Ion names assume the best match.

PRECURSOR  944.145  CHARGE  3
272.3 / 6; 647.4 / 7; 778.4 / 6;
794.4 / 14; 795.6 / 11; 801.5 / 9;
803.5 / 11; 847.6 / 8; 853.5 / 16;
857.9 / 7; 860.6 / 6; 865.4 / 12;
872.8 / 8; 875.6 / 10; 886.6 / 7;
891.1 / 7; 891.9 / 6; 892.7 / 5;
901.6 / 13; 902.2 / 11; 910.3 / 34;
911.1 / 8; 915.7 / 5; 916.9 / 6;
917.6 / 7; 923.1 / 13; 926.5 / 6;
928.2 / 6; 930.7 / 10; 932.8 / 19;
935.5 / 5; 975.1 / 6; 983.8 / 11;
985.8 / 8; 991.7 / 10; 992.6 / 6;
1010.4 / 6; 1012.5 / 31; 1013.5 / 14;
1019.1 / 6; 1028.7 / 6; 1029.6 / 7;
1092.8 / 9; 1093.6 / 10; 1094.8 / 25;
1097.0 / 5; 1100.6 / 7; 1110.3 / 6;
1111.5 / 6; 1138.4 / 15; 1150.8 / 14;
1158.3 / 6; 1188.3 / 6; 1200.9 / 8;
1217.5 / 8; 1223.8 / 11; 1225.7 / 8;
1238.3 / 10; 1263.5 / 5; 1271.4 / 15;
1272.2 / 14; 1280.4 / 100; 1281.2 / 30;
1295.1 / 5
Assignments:
ion	m/z
b22(2+)	1280.4
b16(2+)	910.3
y8	1012.5
b22-18(2+)	1271.4
y6	794.4
y8 M+1	1013.5
y7	865.4
b17(2+)	983.8
b14(2+)	803.5
b21(2+)	1223.8
y9-18 or a10	1093.6
b19(2+)	1092.8
y10	1225.7
y5	647.4
y15(2+)	891.1
y9	1111.5
y2	272.3
b15(2+)	860.6
b18(2+)	1019.1
Putative IDs:
  QNPELVKQLAEQNLNVFAM(+15.99)DM(+15.99)IPR - 0.90
Monoisotopic mass: 2829.4153 Da | Matched intensity: 43% | Protein: NAD(P) transhydrogenase, mitochondrial (CGI_10012611, K1QU53) | Neutral mass: 2829.413 Da | Residues the ladder does not order: Q1-L9, A10-L14, D20-M21, P23-R24

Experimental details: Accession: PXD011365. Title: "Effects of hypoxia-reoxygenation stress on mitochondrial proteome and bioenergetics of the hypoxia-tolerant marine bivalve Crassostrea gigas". Species: Magallana gigas. Sample details: material: gill mitochondria. The digestion used trypsin. Fragmentation = CID. Fragment tolerance: 0.5 m/z.